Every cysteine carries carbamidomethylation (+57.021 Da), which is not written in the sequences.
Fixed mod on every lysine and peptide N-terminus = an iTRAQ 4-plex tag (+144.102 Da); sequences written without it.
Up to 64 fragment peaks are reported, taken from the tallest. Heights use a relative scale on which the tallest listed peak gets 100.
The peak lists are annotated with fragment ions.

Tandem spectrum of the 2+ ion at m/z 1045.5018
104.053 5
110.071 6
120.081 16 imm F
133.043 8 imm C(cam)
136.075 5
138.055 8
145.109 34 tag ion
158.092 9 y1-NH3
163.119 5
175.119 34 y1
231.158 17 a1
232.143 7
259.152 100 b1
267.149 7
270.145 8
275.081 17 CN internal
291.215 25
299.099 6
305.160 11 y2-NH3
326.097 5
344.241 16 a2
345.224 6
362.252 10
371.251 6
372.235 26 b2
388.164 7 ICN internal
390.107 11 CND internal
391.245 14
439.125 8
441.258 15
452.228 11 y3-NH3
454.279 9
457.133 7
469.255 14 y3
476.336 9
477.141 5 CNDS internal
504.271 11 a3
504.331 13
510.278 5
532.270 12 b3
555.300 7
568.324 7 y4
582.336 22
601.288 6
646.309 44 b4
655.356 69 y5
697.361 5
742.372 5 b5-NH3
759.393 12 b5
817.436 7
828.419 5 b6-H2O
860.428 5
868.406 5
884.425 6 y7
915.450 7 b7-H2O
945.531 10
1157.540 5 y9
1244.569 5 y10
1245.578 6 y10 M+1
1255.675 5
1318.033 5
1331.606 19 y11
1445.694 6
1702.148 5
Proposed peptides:
1. NICNLSSLCNDSVFFR (confidence 99%)
PTMs: only the fixed ones
Monoisotopic mass: 2088.9843 Da
Error: +2.3 ppm
Share of listed intensity explained: 66%
Cleavages seen: 12 of 15
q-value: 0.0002
Precursor neutral mass: 2088.989 Da
Order not fixed by the main ion series: L8-C9, N10-D11

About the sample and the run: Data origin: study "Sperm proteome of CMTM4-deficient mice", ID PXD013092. organism=Mus musculus. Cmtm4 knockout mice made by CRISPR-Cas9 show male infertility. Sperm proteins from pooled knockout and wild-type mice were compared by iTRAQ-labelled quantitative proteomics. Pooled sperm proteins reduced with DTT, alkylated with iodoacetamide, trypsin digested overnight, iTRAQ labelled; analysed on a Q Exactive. Sample conditions: material: sperm; itraq mix: Cmtm4 knockout and wild type. Protein digestion was performed with trypsin. Instrument: Q Exactive.